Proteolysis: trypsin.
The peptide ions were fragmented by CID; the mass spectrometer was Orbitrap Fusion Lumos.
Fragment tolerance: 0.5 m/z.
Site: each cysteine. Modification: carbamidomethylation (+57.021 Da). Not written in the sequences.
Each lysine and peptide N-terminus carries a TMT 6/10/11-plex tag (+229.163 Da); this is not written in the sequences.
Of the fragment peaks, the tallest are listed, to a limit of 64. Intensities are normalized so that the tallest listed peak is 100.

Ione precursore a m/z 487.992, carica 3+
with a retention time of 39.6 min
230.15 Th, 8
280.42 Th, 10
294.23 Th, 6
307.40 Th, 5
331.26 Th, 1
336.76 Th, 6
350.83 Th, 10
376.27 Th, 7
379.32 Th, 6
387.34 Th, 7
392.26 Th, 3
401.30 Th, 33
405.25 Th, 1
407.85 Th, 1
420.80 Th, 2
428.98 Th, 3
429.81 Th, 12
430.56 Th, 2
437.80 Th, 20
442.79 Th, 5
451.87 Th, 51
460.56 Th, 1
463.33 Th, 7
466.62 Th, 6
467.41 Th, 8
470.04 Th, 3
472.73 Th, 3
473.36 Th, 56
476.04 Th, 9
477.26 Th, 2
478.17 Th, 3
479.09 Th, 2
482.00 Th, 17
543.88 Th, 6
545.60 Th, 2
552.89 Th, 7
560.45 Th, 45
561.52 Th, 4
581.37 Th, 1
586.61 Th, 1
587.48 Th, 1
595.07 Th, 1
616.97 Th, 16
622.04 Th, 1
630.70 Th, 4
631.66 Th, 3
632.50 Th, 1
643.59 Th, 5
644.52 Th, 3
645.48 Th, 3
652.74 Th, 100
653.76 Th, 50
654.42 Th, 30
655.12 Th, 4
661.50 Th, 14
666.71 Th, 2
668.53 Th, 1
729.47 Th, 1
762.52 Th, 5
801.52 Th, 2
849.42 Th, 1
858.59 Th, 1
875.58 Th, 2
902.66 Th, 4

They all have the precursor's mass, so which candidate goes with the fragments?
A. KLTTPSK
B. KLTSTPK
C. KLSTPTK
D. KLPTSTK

A, KLTTPSK. Totals of matched b and y ions: 17 for A, 13 for B, 9 for C and 9 for D.

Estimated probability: 0.99
Annotated peaks:
- y1, 376.27
- y2, 463.33
- y3, 560.45
- y4, 661.50
- y5, 762.52
- y6, 875.58
- b2(2+), 350.83
- b3, 801.52
- b3(2+), 401.30
- b4, 902.66
- b4(2+), 451.87
- b6(2+), 543.88
- p-H2O(3+), 482.00
- y3 13C, 561.52